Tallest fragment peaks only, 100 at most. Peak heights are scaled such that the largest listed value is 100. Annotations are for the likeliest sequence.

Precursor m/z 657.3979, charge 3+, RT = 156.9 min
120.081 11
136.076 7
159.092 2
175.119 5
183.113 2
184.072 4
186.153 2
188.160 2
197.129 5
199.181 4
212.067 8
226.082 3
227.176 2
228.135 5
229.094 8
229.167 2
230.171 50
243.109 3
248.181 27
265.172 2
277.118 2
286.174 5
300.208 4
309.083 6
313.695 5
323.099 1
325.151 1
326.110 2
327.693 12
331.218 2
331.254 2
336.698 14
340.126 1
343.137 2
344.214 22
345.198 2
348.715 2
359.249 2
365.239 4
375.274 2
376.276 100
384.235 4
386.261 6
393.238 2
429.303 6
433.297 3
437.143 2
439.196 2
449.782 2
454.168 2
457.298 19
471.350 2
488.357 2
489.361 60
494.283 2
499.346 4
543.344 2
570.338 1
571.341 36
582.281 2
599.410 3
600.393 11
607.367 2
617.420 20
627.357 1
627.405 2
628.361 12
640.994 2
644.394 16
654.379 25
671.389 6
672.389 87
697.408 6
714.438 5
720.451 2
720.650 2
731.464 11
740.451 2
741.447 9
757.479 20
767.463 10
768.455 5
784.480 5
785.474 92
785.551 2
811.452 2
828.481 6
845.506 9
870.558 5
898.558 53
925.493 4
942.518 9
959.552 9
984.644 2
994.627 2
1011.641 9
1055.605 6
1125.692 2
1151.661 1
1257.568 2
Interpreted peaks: y1+ 376.276; y2+ 489.361; y3+ 617.420; y4+ 731.464; y5+ 845.506; y6+ 959.552; b1+ 344.214; b2+ 457.298; b3+ 571.341; b4+ 672.389; b5+ 785.474; b6+ 898.558; b7+ 1011.641; b8+ 1125.692; y1-NH3+ 359.249; y2-H2O+ 471.350; y3-H2O+ 599.410; y3-NH3+ 600.393; y4-NH3+ 714.438; y5-NH3+ 828.481; y6-NH3+ 942.518; y7-NH3+ 1055.605; b4-H2O+ 654.379; b5-H2O+ 767.463; a2+ 429.303; a3+ 543.344; a4+ 644.394; a5+ 757.479; a6+ 870.558; int(LL-CO) 199.181; int(LL) 227.176; int(LN) 228.135; int(NN) 229.094; int(NQ) 243.109; int(NNN) 343.137; tag ion 230.171
Likeliest peptide: [+229.1629]-NLNTLLLNNNQIK[+229.1629]
Reliability: 99%
Elemental formula: C81[13C]8H154N22[15N]2O25
Monoisotopic mass: 1969.1726 Da
Backbone bonds with an ion: 12 of 12
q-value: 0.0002
Species: Homo sapiens
Neutral mass: 1969.172 Da

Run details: The analysed material came from Homo sapiens. The sample: material: lung tissue; clinical group: never-smoker lung adenocarcinoma without EGFR or ALK alteration; extract: tryptic peptides, high-pH reversed-phase fraction, global proteome; fraction: 24. The sample was digested using trypsin. Instrument: Q Exactive (fragmentation by HCD).